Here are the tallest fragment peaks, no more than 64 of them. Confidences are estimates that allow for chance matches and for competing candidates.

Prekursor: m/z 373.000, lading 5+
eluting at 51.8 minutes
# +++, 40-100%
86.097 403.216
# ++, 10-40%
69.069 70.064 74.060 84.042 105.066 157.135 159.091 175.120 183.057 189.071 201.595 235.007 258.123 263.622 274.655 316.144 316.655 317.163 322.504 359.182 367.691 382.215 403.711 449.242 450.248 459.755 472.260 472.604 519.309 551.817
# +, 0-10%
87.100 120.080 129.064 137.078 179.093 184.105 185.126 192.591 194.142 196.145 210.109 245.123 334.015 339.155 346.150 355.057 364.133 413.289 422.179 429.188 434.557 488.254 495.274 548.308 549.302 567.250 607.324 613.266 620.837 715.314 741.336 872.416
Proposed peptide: KGC[Carbamidomethyl]TPSQLALAWVHHR
ID confidence: 99%
Monoisotopic mass: 1859.9577 Da
Bonds covered: 11 of 15
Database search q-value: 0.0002
Protein: NADP-dependent oxidoreductase domain-containing protein (L484_022319, W9QJ44)
Position in protein: 261-276
Order not shown by the fragments: K1-C3, P5-S6
Matched peaks: {"70.064": "imm(P)", "74.060": "imm(T)", "86.097": "imm(L/I)", "87.100": "imm(L/I) isotope", "159.091": "imm(W)", "175.120": "y_1", "258.123": "AW internal", "263.622": "b_5-H2O++", "274.655": "y_4++", "316.144": "b_6++", "346.150": "b_3", "359.182": "y_5-NH3++", "367.691": "y_5++", "403.216": "y_6++", "429.188": "b_4-H2O", "449.242": "y_3", "459.755": "y_7++", "472.260": "y_12+++", "495.274": "y_8++", "548.308": "y_4", "551.817": "y_9++", "607.324": "y_10-NH3++", "613.266": "b_6-H2O", "741.336": "b_7-H2O", "872.416": "b_8"}

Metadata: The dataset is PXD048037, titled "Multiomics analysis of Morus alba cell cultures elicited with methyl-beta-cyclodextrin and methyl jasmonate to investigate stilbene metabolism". organism=Morus alba. Sample details: material: suspension culture cells; extract: total protein, phenol extraction, tryptic digest. Protease: trypsin. Measured on 6550 iFunnel Q-TOF LC/MS (CID).